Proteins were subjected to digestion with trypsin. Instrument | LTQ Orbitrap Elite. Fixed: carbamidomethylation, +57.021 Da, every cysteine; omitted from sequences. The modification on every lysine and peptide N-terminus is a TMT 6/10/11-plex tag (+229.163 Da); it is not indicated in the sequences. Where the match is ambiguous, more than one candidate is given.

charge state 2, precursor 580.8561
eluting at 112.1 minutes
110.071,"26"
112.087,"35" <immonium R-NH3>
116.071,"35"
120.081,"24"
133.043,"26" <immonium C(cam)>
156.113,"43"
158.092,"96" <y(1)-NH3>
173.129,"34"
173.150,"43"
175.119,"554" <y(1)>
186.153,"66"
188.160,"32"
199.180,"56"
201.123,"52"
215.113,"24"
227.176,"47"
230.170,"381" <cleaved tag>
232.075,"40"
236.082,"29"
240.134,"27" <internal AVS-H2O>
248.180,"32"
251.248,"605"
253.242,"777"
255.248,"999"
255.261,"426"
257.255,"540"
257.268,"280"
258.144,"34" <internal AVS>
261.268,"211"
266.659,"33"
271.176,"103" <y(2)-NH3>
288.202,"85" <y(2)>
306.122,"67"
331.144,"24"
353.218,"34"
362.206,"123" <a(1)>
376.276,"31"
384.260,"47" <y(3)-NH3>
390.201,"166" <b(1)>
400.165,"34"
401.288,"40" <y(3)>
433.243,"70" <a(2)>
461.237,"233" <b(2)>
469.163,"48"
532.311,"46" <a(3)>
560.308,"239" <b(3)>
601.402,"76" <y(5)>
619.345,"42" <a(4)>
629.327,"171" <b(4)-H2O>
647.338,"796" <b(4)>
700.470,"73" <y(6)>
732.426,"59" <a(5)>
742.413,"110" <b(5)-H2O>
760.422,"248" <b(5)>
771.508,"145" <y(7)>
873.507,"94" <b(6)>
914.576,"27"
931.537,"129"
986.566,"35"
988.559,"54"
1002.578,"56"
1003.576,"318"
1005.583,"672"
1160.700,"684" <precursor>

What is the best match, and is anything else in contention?
1) CAVSILLR 99%

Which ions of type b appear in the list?
b1, b2, b3, b4, b5 and b6.